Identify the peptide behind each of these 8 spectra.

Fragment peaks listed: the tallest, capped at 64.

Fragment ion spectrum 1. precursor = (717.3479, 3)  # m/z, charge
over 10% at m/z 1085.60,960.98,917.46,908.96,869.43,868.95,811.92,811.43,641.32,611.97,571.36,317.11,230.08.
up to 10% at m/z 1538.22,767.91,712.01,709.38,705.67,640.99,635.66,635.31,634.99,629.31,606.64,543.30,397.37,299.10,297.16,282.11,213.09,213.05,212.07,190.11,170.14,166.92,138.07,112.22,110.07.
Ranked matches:
#1 DNSPDSTPNHPSQTTPAQKK (90%)
Mods: none | Mass error: +8.5 ppm | Measured neutral mass: 2149.022 Da
Ions assigned:
110.07: imm H
212.07: b2-H2O
213.05: b2-NH3
213.09: int(PD)
230.08: b2
297.16: int(PAQ)
299.10: b3-H2O
317.11: b3
543.30: y10++
571.36: y5
611.97: y17+++
640.99: y18+++
767.91: y14++
811.43: y15++
868.95: y16++
908.96: y17-NH3++
917.46: y17++
960.98: y18++
1085.60: y10

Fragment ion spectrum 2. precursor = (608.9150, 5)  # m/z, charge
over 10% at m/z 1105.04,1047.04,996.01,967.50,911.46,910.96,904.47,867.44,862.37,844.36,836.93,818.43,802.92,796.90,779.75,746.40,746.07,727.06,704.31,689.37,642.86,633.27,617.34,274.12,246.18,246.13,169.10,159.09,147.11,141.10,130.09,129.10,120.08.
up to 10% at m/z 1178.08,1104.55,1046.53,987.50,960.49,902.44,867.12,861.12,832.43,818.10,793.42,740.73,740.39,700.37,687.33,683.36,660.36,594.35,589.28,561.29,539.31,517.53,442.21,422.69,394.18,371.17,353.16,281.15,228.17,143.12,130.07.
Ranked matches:
#1 APSWFDTGLSEMRLEKDRFSVNLDVK (90%)
Mods: none | Mass error: +8.6 ppm | Measured neutral mass: 3039.539 Da
Ions assigned:
120.08: imm F
129.10: y1-H2O
130.09: y1-NH3
141.10: a2
147.11: y1
159.09: imm W
169.10: b2
228.17: y2-H2O
246.13: int(SW-CO)
246.18: y2
274.12: int(SW)
353.16: int(PSW-H2O)
371.17: int(PSW)
442.21: b4
539.31: y9++
589.28: b5
617.34: y15+++
633.27: int(PSWFD)
660.36: y16+++
689.37: y17+++
704.31: b6
727.06: y18+++
746.07: y19+++
746.40: y19+++ 13C
779.75: y20+++
818.10: y21+++
818.43: y21+++ 13C
844.36: b8-H2O
862.37: b8
867.12: y22+++
867.44: y22+++ 13C
904.47: y8-NH3

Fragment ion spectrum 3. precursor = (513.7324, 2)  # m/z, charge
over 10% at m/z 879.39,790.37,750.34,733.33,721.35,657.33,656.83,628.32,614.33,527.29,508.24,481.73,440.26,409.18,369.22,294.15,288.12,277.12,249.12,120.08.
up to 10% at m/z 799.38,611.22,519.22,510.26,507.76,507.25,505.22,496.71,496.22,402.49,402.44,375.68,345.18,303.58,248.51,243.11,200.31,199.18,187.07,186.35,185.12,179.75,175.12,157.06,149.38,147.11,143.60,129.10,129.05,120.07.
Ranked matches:
#1 FENQVDM(+15.99)K (99%)
Mods: oxidation on M7 | Mass error: +1.4 ppm | Measured neutral mass: 1025.450 Da
Ions assigned:
120.08: imm F
129.10: y1-H2O
147.11: y1
243.11: int(NQ)
249.12: a2
277.12: b2
294.15: y2
345.18: y3-CH4SO
375.68: y6++
409.18: y3
481.73: precursor-CH4SO++
505.22: precursor-NH3++
508.24: y4
519.22: b4
750.34: y6
879.39: y7

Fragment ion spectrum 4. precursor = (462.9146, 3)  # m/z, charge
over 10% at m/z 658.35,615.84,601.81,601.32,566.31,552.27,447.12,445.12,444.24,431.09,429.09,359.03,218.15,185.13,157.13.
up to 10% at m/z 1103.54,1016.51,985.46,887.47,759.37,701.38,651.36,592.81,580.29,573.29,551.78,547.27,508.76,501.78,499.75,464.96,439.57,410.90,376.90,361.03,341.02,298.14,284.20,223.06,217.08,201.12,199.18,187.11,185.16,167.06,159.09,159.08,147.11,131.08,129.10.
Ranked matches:
#1 ALVSEWKEPQ(+0.98)AK (99%)
Mods: deamidation on Q10 | Mass error: +2.1 ppm | Measured neutral mass: 1385.722 Da
Ions assigned:
129.10: y1-H2O
147.11: y1
157.13: a2
159.09: imm W
185.13: b2
187.11: int(VS)
201.12: y2-NH3
217.08: int(SE)
218.15: y2
284.20: b3
298.14: int(PQ(+0.98)A)
499.75: y8-H2O++
508.76: y8++
552.27: y9++
573.29: y5
592.81: y10-H2O++
601.81: y10++
658.35: y11++
701.38: y6
887.47: y7
1016.51: y8
1103.54: y9

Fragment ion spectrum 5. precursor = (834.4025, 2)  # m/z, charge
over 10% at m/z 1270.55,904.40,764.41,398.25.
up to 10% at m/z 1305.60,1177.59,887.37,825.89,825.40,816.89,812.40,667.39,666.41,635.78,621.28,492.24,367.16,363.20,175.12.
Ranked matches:
#1 IQRPPGDPGEEESTR (90%)
Mods: none | Mass error: -0.4 ppm | Measured neutral mass: 1666.790 Da
Ions assigned:
175.12: y1
363.20: y3
367.16: int(PPGD)
398.25: b3
492.24: y4
621.28: y5
635.78: y12++
764.41: b7
825.40: precursor-H2O++
825.89: precursor-NH3++
887.37: y8-NH3
904.40: y8
1270.55: y12
1305.60: b12

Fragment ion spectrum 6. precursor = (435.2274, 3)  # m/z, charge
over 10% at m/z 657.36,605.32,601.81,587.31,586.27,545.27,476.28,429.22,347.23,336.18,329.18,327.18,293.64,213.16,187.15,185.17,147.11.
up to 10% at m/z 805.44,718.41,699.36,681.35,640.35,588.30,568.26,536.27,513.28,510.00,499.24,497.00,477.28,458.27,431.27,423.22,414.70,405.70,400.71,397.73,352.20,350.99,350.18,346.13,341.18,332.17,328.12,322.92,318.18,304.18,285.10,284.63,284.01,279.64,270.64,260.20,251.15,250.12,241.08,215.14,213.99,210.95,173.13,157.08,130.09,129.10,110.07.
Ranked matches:
#1 TLHM(+15.99)SLEESIK (99%)
Mods: oxidation on M4 | Mass error: +8.7 ppm | Measured neutral mass: 1302.660 Da
Ions assigned:
110.07: imm H
129.10: y1-H2O
130.09: y1-NH3
147.11: y1
187.15: a2
215.14: b2
250.12: b4++
251.15: int(LH)
260.20: y2
284.63: b5-H2O++
285.10: int(HM(+15.99))
293.64: b5++
328.12: int(EES-H2O)
341.18: b6-H2O++
346.13: int(EES)
347.23: y3
350.18: b6++
352.20: b3
405.70: b7-H2O++
414.70: b7++
429.22: precursor-H2O+++
458.27: y4-H2O
476.28: y4
499.24: b4
536.27: y9-H2O++
545.27: y9++
568.26: b5-H2O
586.27: b5
587.31: y5-H2O
601.81: y10++
605.32: y5
681.35: b6-H2O
699.36: b6
718.41: y6
805.44: y7

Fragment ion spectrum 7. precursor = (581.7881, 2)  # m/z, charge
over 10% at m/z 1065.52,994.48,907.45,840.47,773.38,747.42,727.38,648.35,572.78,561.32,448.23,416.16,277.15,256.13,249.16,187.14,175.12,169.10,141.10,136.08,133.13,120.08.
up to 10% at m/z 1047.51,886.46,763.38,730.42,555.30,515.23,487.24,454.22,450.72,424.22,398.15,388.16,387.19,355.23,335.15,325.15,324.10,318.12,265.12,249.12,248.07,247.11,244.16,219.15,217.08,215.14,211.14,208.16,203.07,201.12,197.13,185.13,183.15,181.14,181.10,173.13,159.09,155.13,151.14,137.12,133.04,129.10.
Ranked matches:
#1 PASC(+57.02)VSLLC(+57.02)R (99%)
Mods: carbamidomethylation on C4 and carbamidomethylation on C9 | Mass error: -1.5 ppm | Measured neutral mass: 1161.562 Da
Ions assigned:
133.04: imm C(cam)
141.10: a2
169.10: b2
173.13: int(SL-CO)
175.12: y1
201.12: int(SL)
248.07: int(SC(+57.02))
256.13: b3
318.12: y2-NH3
335.15: y2
388.16: a4
398.15: b4-H2O
416.16: b4
448.23: y3
454.22: y7++
515.23: b5
561.32: y4
572.78: precursor-H2O++
648.35: y5
747.42: y6
907.45: y7
994.48: y8
1047.51: y9-H2O
1065.52: y9

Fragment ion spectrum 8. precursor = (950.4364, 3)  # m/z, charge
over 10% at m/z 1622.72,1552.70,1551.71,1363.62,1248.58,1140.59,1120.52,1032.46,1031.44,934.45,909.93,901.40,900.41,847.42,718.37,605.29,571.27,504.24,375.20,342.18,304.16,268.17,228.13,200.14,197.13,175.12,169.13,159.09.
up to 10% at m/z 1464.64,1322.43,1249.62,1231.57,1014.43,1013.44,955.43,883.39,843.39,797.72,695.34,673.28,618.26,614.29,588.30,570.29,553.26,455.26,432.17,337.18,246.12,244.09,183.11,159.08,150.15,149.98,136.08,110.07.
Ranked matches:
#1 NINLDSADGMPVASTDQWSELTEAER (99%)
Mods: none | Mass error: +1.8 ppm | Measured neutral mass: 2848.287 Da
Ions assigned:
159.09: imm W
169.13: int(PV-CO)
175.12: y1
197.13: int(PV)
200.14: a2
228.13: b2
244.09: int(DQ)
268.17: int(PVA)
304.16: y2
342.18: b3
375.20: y3
455.26: b4
504.24: y4
553.26: b5-NH3
570.29: b5
571.27: int(PVASTD)
605.29: y5
718.37: y6
843.39: b8
847.42: y7
883.39: b9-NH3
900.41: b9
901.40: b9 13C
909.93: y16++
934.45: y8
1013.44: b10-H2O
1014.43: b10-NH3
1031.44: b10
1120.52: y9
1231.57: y10-NH3
1248.58: y10
1363.62: y11
1464.64: y12
1551.71: y13
1622.72: y14

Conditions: The biological source of the sample is Homo sapiens. The digesting enzyme was trypsin. Ion dissociation was performed by HCD.